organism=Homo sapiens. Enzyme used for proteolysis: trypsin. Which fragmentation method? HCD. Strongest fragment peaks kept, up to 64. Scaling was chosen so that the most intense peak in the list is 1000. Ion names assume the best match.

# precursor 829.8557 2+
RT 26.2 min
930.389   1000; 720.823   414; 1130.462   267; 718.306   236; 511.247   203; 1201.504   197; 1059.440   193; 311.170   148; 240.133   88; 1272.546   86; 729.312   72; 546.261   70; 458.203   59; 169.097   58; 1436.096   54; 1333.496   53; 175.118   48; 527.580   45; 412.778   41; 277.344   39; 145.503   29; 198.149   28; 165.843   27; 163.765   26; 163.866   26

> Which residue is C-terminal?
Arginine, R.

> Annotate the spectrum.
175.118 [y1], 546.261 [y4], 718.306 [y6], 930.389 [y8], 1059.440 [y9], 1130.462 [y10], 1201.504 [y11], 1272.546 [y12], 720.823 [y14++], 458.203 [b5], 729.312 [b8], 169.097 [int PA], 240.133 [int PAA], 311.170 [int PAAA], 511.247 [int PAAAAE]

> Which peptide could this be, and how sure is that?
MSPAAAAEPDGDQQDR, probability 0.99

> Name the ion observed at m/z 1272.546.
m/z 1272.546: y12, the last 12 residues (AAAEPDGDQQDR), charge 1+.

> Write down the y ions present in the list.
y1, y4, y6, y8, y9, y10, y11, y12 and y14.

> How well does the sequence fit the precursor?
The error is -2.0 ppm relative to the theoretical m/z of 829.8574.

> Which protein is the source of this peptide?
Transmembrane protein 171 (TMEM171, Q8WVE6), residues 1 to 16.